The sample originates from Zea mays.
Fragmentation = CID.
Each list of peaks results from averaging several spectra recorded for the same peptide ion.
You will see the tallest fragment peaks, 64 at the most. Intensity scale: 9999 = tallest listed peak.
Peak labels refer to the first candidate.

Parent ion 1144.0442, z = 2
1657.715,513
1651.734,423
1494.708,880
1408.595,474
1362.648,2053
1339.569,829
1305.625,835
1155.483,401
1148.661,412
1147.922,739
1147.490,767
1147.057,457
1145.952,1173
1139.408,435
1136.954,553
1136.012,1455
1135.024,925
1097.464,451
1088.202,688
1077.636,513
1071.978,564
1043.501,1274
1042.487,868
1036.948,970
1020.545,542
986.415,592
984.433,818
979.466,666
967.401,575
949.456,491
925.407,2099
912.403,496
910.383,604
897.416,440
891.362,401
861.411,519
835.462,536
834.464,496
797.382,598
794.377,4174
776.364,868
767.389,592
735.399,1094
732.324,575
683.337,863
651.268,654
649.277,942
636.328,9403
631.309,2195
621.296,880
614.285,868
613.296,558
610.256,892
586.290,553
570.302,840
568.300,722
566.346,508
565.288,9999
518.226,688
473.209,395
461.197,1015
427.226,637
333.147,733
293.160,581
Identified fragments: [(565.288, "y5"), (636.328, "y6 +A"), (735.399, "y7 +V"), (834.464, "y8 +V"), (1305.625, "y14"), (1362.648, "y15 +G"), (333.147, "b3 +GFQ"), (461.197, "b4 +Q"), (518.226, "b5 +G"), (631.309, "b6 +L"), (794.377, "b7 +Y"), (925.407, "b8 +M"), (1097.464, "b10 +GN(deam)"), (1339.569, "b14"), (1651.734, "b17 +NVV"), (613.296, "b6-H2O"), (614.285, "b6-NH3"), (776.364, "b7-H2O"), (897.416, "a8"), (1135.024, "precursor-H2O++"), (427.226, "int(QQGL)")]
Best match: GFQQGLYMGN(deam)GGGANVVAPGYTK, 0.75 or GFQQGLYMGNGGGAN(deam)VVAPGYTK, 0.25
The doubt is over which residue is modified.